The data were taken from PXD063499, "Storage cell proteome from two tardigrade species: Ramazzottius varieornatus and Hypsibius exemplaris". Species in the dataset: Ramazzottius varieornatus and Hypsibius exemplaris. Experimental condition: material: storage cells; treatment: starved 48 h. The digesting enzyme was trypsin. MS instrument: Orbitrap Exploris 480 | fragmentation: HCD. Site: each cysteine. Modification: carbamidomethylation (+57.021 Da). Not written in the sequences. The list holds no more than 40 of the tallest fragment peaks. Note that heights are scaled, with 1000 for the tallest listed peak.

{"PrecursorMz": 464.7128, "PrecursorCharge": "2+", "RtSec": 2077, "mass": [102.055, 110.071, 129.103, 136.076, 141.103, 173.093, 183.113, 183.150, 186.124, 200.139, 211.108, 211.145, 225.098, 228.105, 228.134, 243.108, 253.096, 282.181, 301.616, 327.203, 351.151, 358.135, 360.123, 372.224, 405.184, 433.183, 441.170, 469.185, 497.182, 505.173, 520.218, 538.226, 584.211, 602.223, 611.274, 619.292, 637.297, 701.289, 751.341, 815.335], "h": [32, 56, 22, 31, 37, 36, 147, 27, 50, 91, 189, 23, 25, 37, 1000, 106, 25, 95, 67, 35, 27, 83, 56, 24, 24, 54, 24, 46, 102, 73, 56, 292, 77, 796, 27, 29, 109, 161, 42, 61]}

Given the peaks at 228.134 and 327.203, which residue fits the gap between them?
Here the gap is 99.069, a match for valine (V) with its residue mass of 99.068.

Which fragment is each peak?
243.11 -> y2+ +HS, 358.14 -> y3+ +D, 505.17 -> y4+ +M[Oxidation], 602.22 -> y5+ +P, 301.62 -> y5++, 701.29 -> y6+ +V, 351.15 -> y6++, 815.34 -> y7+ +N, 228.13 -> b2+ +LN, 327.20 -> b3+ +V, 225.10 -> y2-H2O+, 441.17 -> y4-CH4SO+, 538.23 -> y5-CH4SO+, 584.21 -> y5-H2O+, 637.30 -> y6-CH4SO+, 751.34 -> y7-CH4SO+, 211.11 -> b2-NH3+, 200.14 -> a2+, 360.12 -> int PM[Oxidation]D, 497.18 -> int PM[Oxidation]DH, 110.07 -> H immonium

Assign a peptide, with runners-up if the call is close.
LNVPM[Oxidation]DHS
ID confidence: 99%

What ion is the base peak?
The ion b2+ gives the peak at m/z 228.134; it corresponds to the first 2 residues (LN), charge 1+.